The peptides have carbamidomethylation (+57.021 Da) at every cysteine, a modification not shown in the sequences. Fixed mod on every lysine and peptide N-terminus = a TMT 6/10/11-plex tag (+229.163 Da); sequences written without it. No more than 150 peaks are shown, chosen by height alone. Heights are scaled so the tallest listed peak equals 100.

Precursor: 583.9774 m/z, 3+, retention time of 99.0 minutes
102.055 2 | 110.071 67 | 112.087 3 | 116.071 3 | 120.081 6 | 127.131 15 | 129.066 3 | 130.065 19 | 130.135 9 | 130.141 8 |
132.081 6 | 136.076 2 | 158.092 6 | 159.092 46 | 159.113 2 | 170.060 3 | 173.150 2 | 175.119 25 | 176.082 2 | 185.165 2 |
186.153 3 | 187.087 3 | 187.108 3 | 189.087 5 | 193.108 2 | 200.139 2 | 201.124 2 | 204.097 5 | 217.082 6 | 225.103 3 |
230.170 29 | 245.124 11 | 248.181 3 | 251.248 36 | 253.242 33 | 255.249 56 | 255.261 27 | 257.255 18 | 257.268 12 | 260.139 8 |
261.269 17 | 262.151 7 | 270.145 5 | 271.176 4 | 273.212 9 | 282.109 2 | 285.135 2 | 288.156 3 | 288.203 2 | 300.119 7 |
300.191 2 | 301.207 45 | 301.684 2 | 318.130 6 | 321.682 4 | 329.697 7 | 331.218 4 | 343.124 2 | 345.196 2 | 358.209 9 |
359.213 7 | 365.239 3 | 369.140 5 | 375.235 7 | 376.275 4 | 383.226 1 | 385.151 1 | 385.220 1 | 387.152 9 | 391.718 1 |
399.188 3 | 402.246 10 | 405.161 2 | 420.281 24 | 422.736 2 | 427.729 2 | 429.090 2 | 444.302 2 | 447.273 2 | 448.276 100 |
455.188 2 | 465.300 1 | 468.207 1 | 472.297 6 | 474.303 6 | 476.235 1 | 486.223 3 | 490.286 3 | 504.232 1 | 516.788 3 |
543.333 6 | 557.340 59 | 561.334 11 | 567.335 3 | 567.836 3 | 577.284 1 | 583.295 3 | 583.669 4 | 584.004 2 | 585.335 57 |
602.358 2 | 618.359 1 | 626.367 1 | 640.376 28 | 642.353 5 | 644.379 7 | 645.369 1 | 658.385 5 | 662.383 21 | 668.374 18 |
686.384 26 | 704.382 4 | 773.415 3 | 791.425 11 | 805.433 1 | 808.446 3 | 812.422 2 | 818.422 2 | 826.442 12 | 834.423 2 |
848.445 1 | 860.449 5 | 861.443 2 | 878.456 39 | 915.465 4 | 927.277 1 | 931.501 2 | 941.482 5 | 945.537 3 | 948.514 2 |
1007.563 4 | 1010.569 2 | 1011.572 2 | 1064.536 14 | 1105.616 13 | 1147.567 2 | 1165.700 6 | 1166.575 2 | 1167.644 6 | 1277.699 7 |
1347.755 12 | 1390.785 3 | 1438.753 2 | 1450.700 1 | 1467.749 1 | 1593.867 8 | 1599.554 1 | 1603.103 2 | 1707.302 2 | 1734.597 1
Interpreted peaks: 175.119 (y1) | 262.151 (y2) | 375.235 (y3) | 474.303 (y4) | 561.334 (y5) | 662.383 (y6) | 791.425 (y7) | 878.456 (y8) | 1064.536 (y9) | 301.207 (b1) | 448.276 (b2) | 686.384 (b4) | 158.092 (y1-NH3) | 245.124 (y2-NH3) | 358.209 (y3-NH3) | 773.415 (y7-H2O) | 860.449 (y8-H2O) | 1147.567 (y10-H2O) | 668.374 (b4-H2O) | 427.729 (b5-H2O²⁺) | 941.482 (b6-H2O) | 273.212 (a1) | 420.281 (a2) | 557.340 (a3) | 658.385 (a4) | 159.113 (int. SV-CO) | 187.108 (int. SV) | 189.087 (int. TS) | 201.124 (int. LS) | 217.082 (int. SE) | 270.145 (int. TSV-H2O) | 285.135 (int. FH) | 288.156 (int. TSV) | 300.119 (int. SET-H2O) | 300.191 (int. SVL) | 318.130 (int. SET) | 405.161 (int. SETS) | 102.055 (imm. E) | 110.071 (imm. H) | 112.087 (imm. R-NH3) | 120.081 (imm. F) | 159.092 (imm. W) | 230.170 (cleaved tag) | 127.131 (reporter ion) | 130.135 (reporter ion) | 130.141 (reporter ion)
Potential peptides: {"AFHTWSETSVLSR": "almost certain, 99%"}
Mods: only the fixed ones
Calculated mass: 1748.9049 Da
Bond coverage: 11 of 12
From protein: Methylmalonate-semialdehyde/malonate-semialdehyde dehydrogenase [acylating], mitochondrial (A0A3Q2EJU0)
Position in protein: 80-92
Order not shown by the fragments: H3-T4

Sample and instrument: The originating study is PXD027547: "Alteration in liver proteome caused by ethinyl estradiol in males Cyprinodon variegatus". Sample source (organism): Cyprinodon variegatus. Experimental condition: run type: fraction series; material: liver; sex: male; TMT mix: 5 ethinyl estradiol 100 ng/L pools and 5 solvent control (DMSO) pools; time: 7 days exposure. Peptides were produced with trypsin as the protease. Mass spectrometer: LTQ Orbitrap Elite.